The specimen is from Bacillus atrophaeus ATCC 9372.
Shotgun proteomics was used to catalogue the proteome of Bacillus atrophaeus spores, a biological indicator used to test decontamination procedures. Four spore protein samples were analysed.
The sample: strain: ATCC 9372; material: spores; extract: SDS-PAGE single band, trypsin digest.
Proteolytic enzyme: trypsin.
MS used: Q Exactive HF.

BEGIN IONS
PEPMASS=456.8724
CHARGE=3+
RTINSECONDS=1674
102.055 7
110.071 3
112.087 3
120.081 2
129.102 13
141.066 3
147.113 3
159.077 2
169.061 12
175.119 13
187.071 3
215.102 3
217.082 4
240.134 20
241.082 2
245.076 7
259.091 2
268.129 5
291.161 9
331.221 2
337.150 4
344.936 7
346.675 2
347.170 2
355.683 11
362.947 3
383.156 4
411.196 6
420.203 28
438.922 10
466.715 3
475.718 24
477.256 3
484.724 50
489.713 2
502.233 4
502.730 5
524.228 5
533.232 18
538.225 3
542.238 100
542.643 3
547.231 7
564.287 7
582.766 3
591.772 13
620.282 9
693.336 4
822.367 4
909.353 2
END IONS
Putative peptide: EGVDEEESYRR
Confidence: 99%
PTMs: none
Error: +0.0 ppm
Explained intensity: 78%
Order not shown by the fragments: S8-Y9
Peaks accounted for: {"y1": 175.119, "y2": 331.221, "y4 2+": 291.161, "y5 2+": 355.683, "y6 2+": 420.203, "y7 2+": 484.724, "y8 2+": 542.238, "y9 2+": 591.772, "y10 2+": 620.282, "b2": 187.071, "y3-NH3": 477.256, "y4-NH3": 564.287, "y5-NH3": 693.336, "y5-H2O 2+": 346.675, "y5-NH3 2+": 347.170, "y6-NH3": 822.367, "y6-H2O 2+": 411.196, "y7-H2O 2+": 475.718, "y8-H2O 2+": 533.232, "y9-H2O 2+": 582.766, "b2-H2O": 169.061, "b3-H2O": 268.129, "b4-H2O": 383.156, "a1": 102.055, "a2": 159.077, "internal VD": 215.102, "internal ES": 217.082, "internal EE-H2O": 241.082, "internal DE": 245.076, "internal EE": 259.091, "immonium R-NH3": 112.087}